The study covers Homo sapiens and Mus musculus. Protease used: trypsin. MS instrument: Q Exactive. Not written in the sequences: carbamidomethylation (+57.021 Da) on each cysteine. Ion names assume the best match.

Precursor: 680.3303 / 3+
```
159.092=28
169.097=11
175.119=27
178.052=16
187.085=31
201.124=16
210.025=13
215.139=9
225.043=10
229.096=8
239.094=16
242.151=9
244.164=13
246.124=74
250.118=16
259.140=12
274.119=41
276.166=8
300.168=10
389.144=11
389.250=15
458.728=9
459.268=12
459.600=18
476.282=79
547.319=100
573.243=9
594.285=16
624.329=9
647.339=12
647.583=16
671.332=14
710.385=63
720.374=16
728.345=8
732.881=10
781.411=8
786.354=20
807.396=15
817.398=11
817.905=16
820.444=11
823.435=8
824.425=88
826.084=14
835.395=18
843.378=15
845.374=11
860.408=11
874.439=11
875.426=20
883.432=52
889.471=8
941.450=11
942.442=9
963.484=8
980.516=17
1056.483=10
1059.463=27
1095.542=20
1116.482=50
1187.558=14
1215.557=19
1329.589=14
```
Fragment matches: 175.12: y1 | 276.17: y2 | 389.25: y3 | 476.28: y4 | 547.32: y5 | 710.39: y6 | 824.43: y7 | 980.52: y9 | 1095.54: y10 | 732.88: y13^2+ | 883.43: y15^2+ | 274.12: b2 | 389.14: b3 | 845.37: b6 | 1059.46: b8 | 1116.48: b9 | 1215.56: b10 | 1329.59: b11 | 259.14: y2-NH3 | 807.40: y7-NH3 | 963.48: y9-NH3 | 246.12: a2 | 1187.56: a10 | 201.12: SI internal | 215.14: IT internal | 159.09: imm(W)
First choice: SWDWRNVDGVNYASITR
Est. probability: 99%
Modifications: none
Precursor mass error: +1.7 ppm
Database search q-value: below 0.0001
Protein match: Cathepsin Z (CTSZ, Q9UBR2)
Residues: 65-81
Order not shown by the fragments: S1-W2, R5-N6